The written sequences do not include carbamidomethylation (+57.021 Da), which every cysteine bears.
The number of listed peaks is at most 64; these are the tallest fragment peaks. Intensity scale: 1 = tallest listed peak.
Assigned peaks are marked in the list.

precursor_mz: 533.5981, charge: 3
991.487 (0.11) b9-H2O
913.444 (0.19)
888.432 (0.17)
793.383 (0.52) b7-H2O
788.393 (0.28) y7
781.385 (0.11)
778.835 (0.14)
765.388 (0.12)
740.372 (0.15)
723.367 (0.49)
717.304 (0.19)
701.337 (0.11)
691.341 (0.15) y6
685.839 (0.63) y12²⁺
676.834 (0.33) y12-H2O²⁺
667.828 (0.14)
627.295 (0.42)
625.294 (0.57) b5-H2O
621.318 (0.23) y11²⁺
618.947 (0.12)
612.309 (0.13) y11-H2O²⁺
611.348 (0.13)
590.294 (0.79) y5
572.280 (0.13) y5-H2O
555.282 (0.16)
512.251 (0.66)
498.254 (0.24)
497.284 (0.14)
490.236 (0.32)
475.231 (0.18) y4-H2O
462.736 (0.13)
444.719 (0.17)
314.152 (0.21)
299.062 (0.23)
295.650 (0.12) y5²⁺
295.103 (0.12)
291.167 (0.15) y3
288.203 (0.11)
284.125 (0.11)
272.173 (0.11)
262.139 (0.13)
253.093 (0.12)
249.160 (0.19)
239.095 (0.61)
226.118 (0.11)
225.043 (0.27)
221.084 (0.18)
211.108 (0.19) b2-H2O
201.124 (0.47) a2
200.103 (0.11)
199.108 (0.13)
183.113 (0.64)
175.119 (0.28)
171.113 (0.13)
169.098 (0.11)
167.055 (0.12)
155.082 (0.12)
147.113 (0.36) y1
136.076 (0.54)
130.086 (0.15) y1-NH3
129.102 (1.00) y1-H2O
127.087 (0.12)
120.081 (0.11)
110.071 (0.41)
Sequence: EVEERPAPTPW[+15.9949]GSK
How sure: leaning
Also possible: EVEERPAPTP[+15.9949]WGSK - doubtful
Neutral mass: 1597.772 Da

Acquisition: This sample is of Mus musculus origin. Anti-Flag immunoprecipitation eluates from Min6 cells were reduced with DTT, alkylated with iodoacetamide, digested with trypsin on 10 kDa filters (FASP), desalted on StageTips, and analysed by shotgun LC-MS/MS on an Orbitrap Fusion Lumos. Sample details: strain: Min6; material: pancreatic beta cell line cells; treatment: anti-Flag pull-down; extract: Flag immunoprecipitation eluate. Proteolytic enzyme: trypsin. The peptide ions were fragmented by HCD; the mass spectrometer was Orbitrap Fusion Lumos.